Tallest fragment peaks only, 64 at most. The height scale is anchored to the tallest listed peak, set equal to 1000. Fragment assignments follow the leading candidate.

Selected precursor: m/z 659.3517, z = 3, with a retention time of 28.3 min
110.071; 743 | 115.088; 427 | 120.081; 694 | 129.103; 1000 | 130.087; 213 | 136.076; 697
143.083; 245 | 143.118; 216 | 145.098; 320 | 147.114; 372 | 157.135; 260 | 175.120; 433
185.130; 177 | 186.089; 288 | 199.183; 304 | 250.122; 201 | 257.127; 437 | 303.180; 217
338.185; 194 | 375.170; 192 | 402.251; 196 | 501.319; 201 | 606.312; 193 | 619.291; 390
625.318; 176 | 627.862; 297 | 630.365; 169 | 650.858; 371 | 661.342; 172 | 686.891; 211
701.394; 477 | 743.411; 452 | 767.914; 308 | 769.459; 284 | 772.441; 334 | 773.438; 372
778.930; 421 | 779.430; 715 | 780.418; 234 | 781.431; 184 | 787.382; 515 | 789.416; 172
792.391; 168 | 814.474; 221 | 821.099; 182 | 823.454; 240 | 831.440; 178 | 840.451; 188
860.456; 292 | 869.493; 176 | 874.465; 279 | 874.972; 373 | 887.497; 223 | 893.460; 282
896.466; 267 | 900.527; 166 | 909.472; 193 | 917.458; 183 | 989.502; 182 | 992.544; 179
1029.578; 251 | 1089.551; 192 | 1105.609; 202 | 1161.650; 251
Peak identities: 110.071 (imm(H)) | 115.088 (a2) | 120.081 (imm(F)) | 129.103 (y1-H2O) | 130.087 (y1-NH3) | 136.076 (imm(Y)) | 143.083 (b2) | 147.114 (y1) | 257.127 (b3) | 650.858 (y11^2+) | 743.411 (y13^2+) | 778.930 (y14^2+) | 779.430 (y14^2+ 13C) | 860.456 (y15^2+) | 900.527 (y7) | 1029.578 (y8)
Best match: AANYANAGTIEFLLDKHK, fairly confident, 90%
Mods: none | Elemental formula: C89H138N24O27 | Error: +8.6 ppm | Backbone bonds with an ion: 8 of 17 | Protein: Biotin carboxylase (DEACI_2501, A0A8S0WZR5)

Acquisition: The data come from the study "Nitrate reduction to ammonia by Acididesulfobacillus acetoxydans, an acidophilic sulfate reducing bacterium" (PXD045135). Organism of origin: Acididesulfobacillus acetoxydans. Recorded for this sample: strain: DSM 29876; material: cells; medium: anoxic basal medium with glycerol and yeast extract; time: mid-exponential phase; treatment: nitrate as electron acceptor (20 mM nitrate). Digestion: trypsin. Spectra were acquired by HCD fragmentation; the instrument was Orbitrap Exploris 480.